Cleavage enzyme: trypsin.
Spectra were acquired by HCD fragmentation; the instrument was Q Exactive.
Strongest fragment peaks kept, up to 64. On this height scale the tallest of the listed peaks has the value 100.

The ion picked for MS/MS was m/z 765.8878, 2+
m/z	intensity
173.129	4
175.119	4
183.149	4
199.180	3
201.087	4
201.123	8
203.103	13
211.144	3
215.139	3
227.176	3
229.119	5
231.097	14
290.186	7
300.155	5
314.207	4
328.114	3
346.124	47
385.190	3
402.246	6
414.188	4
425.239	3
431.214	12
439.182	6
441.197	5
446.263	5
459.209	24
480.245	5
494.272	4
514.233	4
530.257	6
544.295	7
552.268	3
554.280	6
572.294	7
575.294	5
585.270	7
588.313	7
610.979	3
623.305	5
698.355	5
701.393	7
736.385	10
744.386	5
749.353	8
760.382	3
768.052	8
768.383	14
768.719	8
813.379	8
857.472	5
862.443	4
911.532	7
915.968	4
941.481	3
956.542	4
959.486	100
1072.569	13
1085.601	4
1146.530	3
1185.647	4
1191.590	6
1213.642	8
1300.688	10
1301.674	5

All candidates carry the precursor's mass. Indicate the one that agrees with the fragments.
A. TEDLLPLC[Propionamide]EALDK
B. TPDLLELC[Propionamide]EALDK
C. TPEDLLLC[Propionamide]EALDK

Answer: A
For the b and y ions, the match counts are 13 for A, 4 for B and 4 for C.

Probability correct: 0.90
Peak assignments: 959.49 = y(8) | 346.12 = b(3) | 459.21 = b(4) | 231.10 = b(2) | 1072.57 = y(9) | 203.10 = a(2) | 431.21 = a(4) | 1300.69 = y(11) | 201.12 = DL-CO internal | 749.35 = y(6) | 572.29 = b(5) | 585.27 = PLC[Propionamide]EA internal | 544.30 = a(5) | 554.28 = b(5)-H2O | 229.12 = DL internal | 698.36 = PLC[Propionamide]EAL internal | 441.20 = b(4)-H2O | 575.29 = y(5) | 446.26 = y(4) | 480.25 = y(8)++ | 300.16 = ALD internal | 201.09 = EA internal | 183.15 = LP-CO internal | 514.23 = PLC[Propionamide]E internal | 1185.65 = y(10) | 862.44 = y(7) | 385.19 = PLC[Propionamide] internal | 199.18 = LL-CO internal | 328.11 = b(3)-H2O | 211.14 = LP internal | 941.48 = y(8)-H2O | 227.18 = LL internal